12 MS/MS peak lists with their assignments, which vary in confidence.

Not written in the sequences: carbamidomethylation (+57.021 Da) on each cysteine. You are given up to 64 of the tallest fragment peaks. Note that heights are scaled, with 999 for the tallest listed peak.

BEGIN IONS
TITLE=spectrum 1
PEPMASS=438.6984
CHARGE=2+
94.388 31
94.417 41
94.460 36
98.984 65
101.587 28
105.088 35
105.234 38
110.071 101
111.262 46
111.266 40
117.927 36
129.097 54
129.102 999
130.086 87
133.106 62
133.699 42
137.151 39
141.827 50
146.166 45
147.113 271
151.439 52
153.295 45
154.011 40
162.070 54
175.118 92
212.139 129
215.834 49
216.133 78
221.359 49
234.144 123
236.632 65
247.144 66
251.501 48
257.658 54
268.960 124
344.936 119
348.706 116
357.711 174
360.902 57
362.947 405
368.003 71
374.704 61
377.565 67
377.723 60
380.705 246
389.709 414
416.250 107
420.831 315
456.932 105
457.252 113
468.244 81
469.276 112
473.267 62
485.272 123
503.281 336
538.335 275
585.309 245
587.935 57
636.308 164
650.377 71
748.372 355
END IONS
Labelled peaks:
- y1 +K, 147.113
- y2 +S, 234.144
- y1-H2O, 129.102
- y1-NH3, 130.086
- y2-H2O, 216.133
- y4-H3PO4, 416.250
- y5-H3PO4, 503.281
- b2-CH4SO, 212.139
- p-H3PO4²⁺, 389.709
Top candidate: M(+15.99)KSS(+79.97)LSK
Probability: 50%
Other candidates: M(+15.99)KS(+79.97)SLSK (confidence 40%); M(+15.99)KSSLS(+79.97)K (confidence 10%)

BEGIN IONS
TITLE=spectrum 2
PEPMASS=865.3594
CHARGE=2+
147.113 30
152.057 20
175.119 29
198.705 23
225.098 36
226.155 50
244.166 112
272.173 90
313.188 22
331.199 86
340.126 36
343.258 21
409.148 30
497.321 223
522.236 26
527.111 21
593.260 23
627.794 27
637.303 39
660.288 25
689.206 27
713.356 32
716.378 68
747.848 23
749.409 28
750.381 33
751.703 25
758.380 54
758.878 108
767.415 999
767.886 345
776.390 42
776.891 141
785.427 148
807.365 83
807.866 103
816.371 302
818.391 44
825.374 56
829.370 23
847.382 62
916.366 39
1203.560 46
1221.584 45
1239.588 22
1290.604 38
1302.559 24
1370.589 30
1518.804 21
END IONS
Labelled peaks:
- y1 +K, 147.113
- y2 +P, 244.166
- y3 +S, 331.199
- y6 +PCK, 716.378
- b2 +HS, 225.098
- b3 +D, 340.126
- y2-H2O, 226.155
- y3-H2O, 313.188
- y13-H3PO4²⁺, 747.848
- b4-H3PO4, 409.148
- b5-H3PO4, 522.236
- b8-H3PO4, 916.366
- p-H3PO4²⁺, 816.371
Top candidate: HSDS(+79.97)IARS(+79.97)PCKSPK
Probability: 90%
Other candidates: HSDS(+79.97)IARSPCKS(+79.97)PK (confidence 5%)
Elemental formula: C64H110N22O28P2S
Precursor mass error: -0.8 ppm
Order taken from the database: H1-S2, S4-S8, P9-K11

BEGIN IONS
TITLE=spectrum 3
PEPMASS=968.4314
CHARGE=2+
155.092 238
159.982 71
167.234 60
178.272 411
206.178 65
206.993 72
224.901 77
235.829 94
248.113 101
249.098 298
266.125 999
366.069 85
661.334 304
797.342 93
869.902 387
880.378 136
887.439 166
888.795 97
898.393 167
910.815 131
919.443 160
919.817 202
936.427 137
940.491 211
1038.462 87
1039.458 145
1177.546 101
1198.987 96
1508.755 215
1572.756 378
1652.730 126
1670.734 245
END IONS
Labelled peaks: no assignments
Top candidate: unknown

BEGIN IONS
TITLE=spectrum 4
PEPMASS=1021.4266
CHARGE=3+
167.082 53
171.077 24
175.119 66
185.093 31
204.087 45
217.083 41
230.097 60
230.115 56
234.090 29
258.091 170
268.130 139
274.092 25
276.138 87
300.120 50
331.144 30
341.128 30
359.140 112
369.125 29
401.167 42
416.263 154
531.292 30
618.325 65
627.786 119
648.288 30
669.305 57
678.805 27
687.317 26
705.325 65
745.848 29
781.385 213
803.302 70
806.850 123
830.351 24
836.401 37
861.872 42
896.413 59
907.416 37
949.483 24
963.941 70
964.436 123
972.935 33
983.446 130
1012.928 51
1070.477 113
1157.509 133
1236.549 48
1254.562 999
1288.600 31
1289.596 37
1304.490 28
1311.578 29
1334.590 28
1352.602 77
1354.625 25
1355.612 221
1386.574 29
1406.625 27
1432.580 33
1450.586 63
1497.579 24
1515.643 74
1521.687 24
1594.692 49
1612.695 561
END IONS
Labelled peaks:
- y1 +R, 175.119
- y3 +LQ, 416.263
- y4 +D, 531.292
- y5 +S, 618.325
- y6 +Y, 781.385
- y7 +D, 896.413
- y8 +S, 983.446
- y9 +S, 1070.477
- y10 +S, 1157.509
- y11 +P, 1254.562
- y11²⁺, 627.786
- y12 +T, 1355.612
- y13 +C, 1515.643
- y14 +P, 1612.695
- y14²⁺, 806.850
- b2 +M(+15.99)K, 276.138
- b7, 803.302
- b13, 1450.586
- y11-H2O, 1236.549
- y12-H2O²⁺, 669.305
- y14-H2O, 1594.692
- y15-H2O²⁺, 861.872
- b7-H3PO4, 705.325
- b9-H3PO4, 907.416
- b13-H3PO4, 1352.602
- b13-CH4SO, 1386.574
- b13-H2O, 1432.580
- internal-PS-H2O, 167.082
- internal-PS, 185.093
- internal-SE, 217.083
- internal-PC-CO, 230.097
- internal-TQ, 230.115
- internal-PC, 258.091
- internal-PCT-H2O, 341.128
- internal-PCT, 359.140
Top candidate: M(+15.99)KS(+79.97)SSSVTTSETQPCTPSSSDYSDLQR
Probability: 30%
Other candidates: M(+15.99)KSS(+79.97)SSVTTSETQPCTPSSSDYSDLQR (confidence 25%); M(+15.99)KSSS(+79.97)SVTTSETQPCTPSSSDYSDLQR (confidence 25%); M(+15.99)KSSSS(+79.97)VTTSETQPCTPSSSDYSDLQR (confidence 10%)

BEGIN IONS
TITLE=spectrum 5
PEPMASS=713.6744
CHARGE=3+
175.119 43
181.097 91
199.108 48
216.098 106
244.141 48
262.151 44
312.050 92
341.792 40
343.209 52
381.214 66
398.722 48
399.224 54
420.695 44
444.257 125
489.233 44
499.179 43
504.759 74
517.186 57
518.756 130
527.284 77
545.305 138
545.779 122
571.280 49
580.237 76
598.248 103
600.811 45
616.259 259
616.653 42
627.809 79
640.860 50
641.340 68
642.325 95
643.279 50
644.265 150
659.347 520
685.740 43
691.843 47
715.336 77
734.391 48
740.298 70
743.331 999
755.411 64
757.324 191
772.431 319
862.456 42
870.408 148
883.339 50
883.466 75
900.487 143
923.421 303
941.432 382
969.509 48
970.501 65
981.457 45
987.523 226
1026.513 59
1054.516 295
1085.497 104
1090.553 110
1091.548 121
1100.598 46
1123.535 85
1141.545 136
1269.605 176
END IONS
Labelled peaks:
- y1 +R, 175.119
- y5, 643.279
- y6 +N, 757.324
- y7 +L, 870.408
- y9 +SQ, 1085.497
- b5, 644.265
- b6 +V, 743.331
- b7²⁺ +P, 420.695
- b8 +T, 941.432
- b9 +L, 1054.516
- b10 +S, 1141.545
- b10²⁺, 571.280
- b11 +Q, 1269.605
- b12²⁺ +L, 691.843
- y2-H3PO4, 244.141
- y3-H3PO4, 343.209
- y4-H3PO4, 444.257
- y5-H3PO4, 545.305
- y6-H3PO4, 659.347
- y6-NH3, 740.298
- y7-H3PO4, 772.431
- y8-H3PO4, 900.487
- y9-H3PO4, 987.523
- y10-H3PO4, 1100.598
- b8-H2O, 923.421
- b9-H2O²⁺, 518.756
- b10-H2O, 1123.535
- a2, 216.098
- a5, 616.259
- a6, 715.336
- a9, 1026.513
- internal-PT-H2O, 181.097
- internal-PT, 199.108
- internal-PTLS, 399.224
- internal-PTLSQ, 527.284
Top candidate: (+42.01)-SNDREVPTLSQLNTTVS(+79.97)R
Probability: 90%
Other candidates: (+42.01)-SNDREVPTLSQLNTT(+79.97)VSR (confidence 5%)
Elemental formula: C84H144N27O36P
Precursor mass error: +0.4 ppm
Order taken from the database: S1-E5, T14-S17

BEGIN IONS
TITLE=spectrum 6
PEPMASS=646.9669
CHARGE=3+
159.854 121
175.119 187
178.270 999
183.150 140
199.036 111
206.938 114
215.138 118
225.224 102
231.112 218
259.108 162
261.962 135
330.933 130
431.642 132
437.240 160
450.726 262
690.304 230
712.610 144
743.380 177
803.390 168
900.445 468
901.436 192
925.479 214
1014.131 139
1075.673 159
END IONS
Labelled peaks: no assignments
Top candidate: unidentified

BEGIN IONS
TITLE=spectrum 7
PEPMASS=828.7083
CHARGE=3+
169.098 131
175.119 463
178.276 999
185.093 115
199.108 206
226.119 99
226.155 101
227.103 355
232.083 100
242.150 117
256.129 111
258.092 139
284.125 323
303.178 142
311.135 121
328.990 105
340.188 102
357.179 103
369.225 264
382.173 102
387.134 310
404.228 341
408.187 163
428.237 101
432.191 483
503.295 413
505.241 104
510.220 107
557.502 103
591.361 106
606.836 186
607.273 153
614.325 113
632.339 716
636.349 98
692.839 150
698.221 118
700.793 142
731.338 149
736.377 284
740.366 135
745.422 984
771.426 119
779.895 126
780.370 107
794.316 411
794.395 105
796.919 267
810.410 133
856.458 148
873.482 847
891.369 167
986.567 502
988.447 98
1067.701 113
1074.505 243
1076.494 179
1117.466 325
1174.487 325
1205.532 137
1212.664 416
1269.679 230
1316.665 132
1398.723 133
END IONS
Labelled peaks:
- y1 +R, 175.119
- y2 +Q, 303.178
- y3 +T, 404.228
- y4 +V, 503.295
- y5 +E, 632.339
- y6 +L, 745.422
- y7 +Q, 873.482
- y8 +I, 986.567
- y10 +PE, 1212.664
- y10²⁺, 606.836
- y11 +G, 1269.679
- y12 +E, 1398.723
- y14²⁺ +PP, 796.919
- b2 +CP, 258.092
- b3 +E, 387.134
- y5-H2O, 614.325
- y7-NH3, 856.458
- y7-H2O²⁺, 428.237
- b8-H3PO4, 794.316
- b9-H3PO4, 891.369
- b11-H3PO4, 1117.466
- b12-H3PO4, 1174.487
- internal-PS, 185.093
- internal-PE-CO, 199.108
- internal-PE, 227.103
- internal-IQ, 242.150
- internal-PEG, 284.125
- internal-PEI, 340.188
- internal-PEGPE, 510.220
- internal-PPEGPE, 607.273
Top candidate: CPEPPSGS(+79.97)PPEGPEIQLEVTQR
Probability: 75%
Other candidates: CPEPPS(+79.97)GSPPEGPEIQLEVTQR (confidence 20%)

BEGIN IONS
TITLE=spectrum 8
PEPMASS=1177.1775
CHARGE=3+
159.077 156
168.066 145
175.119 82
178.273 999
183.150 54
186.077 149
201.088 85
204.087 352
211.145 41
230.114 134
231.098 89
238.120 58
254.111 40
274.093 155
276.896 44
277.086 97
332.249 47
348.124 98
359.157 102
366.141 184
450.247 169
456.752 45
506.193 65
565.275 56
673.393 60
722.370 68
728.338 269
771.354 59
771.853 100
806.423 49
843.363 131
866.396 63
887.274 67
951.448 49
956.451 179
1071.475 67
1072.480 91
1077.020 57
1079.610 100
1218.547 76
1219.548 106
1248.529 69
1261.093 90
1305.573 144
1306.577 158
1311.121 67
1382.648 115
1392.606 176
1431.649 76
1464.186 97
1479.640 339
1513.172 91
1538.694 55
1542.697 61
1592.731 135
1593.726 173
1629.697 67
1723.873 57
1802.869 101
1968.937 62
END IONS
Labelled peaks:
- y1 +R, 175.119
- y3 +FQ, 450.247
- y4 +D, 565.275
- y5 +Y, 728.338
- y6 +D, 843.363
- y7 +L, 956.451
- y8 +D, 1071.475
- y9 +F, 1218.547
- y10 +S, 1305.573
- y11 +S, 1392.606
- y12 +S, 1479.640
- y13 +L, 1592.731
- y15 +PL, 1802.869
- b2 +SA, 159.077
- b3 +A, 230.114
- b4 +E, 359.157
- b5 +M(+15.99), 506.193
- y17-H2O, 1968.937
- y19-H3PO4²⁺, 1077.020
- b16-H3PO4, 1629.697
- internal-AEM(+15.99), 348.124
- y9+i, 1219.548
- y10+i, 1306.577
- y13+i, 1593.726
Top candidate: SAAEM(+15.99)YGSVTEHPS(+79.97)PSPLLSSSFDLDYDFQR
Probability: 50%
Other candidates: SAAEM(+15.99)YGSVTEHPSPS(+79.97)PLLSSSFDLDYDFQR (confidence 45%)

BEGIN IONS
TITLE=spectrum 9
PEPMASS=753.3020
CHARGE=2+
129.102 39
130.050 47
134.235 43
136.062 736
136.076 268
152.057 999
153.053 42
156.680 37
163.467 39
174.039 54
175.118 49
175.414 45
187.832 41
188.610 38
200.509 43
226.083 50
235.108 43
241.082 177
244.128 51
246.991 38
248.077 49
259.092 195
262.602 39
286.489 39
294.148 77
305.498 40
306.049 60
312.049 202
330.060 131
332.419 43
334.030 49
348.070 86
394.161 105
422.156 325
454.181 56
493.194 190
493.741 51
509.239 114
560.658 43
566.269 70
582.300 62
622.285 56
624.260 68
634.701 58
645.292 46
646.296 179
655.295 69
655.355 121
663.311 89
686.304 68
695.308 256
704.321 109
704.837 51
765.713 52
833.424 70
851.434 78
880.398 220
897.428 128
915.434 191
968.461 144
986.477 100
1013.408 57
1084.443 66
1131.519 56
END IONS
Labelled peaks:
- y2 +M(+15.99)K, 294.148
- y4 +SQ, 509.239
- y5 +H, 646.296
- y8 +SS(+79.97)I, 1013.408
- y9 +A, 1084.443
- y10²⁺ +Y, 624.260
- b1 +(+42.01)-S, 130.050
- b2 +E, 259.092
- b3 +Y, 422.156
- b4 +A, 493.194
- y1-H2O, 129.102
- y5-CH4SO, 582.300
- y8-H3PO4, 915.434
- y9-H3PO4, 986.477
- y9-H3PO4²⁺, 493.741
- b2-H2O, 241.082
- a3, 394.161
- Imm-Y, 136.076
Top candidate: (+42.01)-SEYASS(+79.97)IHSQM(+15.99)K
Probability: 65%
Other candidates: (+42.01)-SEYAS(+79.97)SIHSQM(+15.99)K (confidence 30%)

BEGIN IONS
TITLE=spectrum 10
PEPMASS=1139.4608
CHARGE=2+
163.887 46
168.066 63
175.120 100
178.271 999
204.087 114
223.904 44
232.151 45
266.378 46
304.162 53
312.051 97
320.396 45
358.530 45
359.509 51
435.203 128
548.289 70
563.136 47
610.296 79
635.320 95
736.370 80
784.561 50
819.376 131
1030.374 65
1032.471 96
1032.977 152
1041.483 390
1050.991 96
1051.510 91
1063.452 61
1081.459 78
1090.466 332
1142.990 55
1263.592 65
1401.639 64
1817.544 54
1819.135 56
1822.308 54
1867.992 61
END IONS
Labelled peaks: no assignments
Top candidate: no confident match

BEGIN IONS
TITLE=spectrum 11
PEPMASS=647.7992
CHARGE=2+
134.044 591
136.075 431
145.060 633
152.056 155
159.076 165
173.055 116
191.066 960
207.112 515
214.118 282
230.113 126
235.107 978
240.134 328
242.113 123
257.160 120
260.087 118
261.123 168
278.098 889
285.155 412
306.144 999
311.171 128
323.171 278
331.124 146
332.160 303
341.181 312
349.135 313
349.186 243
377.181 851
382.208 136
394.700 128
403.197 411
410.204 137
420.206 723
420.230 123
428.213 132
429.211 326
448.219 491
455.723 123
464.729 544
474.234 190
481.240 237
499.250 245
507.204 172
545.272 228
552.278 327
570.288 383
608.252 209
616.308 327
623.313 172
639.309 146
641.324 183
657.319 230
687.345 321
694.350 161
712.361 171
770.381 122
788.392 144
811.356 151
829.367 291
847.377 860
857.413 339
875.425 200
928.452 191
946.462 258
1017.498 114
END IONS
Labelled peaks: no assignments
Top candidate: none found

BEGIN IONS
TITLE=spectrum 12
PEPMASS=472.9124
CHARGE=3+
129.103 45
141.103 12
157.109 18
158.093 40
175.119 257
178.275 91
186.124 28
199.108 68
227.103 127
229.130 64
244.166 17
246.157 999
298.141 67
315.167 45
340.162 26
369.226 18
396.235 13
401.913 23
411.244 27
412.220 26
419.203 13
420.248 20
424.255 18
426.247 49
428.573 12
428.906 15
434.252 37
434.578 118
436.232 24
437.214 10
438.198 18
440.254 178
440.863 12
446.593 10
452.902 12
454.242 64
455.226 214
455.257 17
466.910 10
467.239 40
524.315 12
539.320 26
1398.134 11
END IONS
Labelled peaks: no assignments
Top candidate: not identified

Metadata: The study's record names Saccharomyces cerevisiae and Homo sapiens. Spectrometer: Orbitrap Fusion Lumos.